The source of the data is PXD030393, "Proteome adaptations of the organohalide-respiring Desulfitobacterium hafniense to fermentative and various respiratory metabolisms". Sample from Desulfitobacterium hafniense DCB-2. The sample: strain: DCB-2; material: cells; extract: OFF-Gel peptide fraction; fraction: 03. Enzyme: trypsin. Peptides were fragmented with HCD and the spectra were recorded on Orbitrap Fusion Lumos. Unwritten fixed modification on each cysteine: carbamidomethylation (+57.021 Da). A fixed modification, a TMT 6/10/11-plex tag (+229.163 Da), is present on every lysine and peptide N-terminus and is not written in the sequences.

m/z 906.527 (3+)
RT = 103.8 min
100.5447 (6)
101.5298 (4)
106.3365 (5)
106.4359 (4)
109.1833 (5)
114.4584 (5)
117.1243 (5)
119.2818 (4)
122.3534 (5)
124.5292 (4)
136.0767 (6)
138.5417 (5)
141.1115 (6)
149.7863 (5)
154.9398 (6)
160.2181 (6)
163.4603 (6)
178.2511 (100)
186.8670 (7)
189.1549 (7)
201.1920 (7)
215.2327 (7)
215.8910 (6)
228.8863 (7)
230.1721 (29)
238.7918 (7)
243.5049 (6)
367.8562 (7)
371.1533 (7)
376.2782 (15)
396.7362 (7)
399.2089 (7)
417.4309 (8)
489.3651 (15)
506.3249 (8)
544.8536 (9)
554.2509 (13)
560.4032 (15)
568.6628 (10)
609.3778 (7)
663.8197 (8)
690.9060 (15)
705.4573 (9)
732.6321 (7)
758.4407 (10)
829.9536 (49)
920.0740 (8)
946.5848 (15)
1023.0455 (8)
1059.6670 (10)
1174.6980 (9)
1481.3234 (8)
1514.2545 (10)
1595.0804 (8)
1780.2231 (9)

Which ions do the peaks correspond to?
y1 = 376.2782, y2 = 489.3651, y3 = 560.4032, y7 = 946.5848, y8 = 1059.6670, y9 = 1174.6980, b2 = 506.3249, b5^2+ = 544.8536, b6^2+ = 609.3778, b7^2+ = 690.9060, b9^2+ = 829.9536, b13^2+ = 1023.0455, Y immonium = 136.0767, intact tag = 230.1721

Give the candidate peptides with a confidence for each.
YLKPQEYYDLSEGIALK
Posterior probability: 0.99

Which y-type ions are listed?
y1, y2, y3, y7, y8 and y9.

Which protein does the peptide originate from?
GTP diphosphokinase (Dhaf_3609, B8FQT9), residues 187 to 203.

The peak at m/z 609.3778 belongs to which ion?
Peak m/z 609.3778 -> b6^2+: the first 6 residues (YLKPQE), charge 2+.

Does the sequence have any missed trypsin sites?
No missed sites.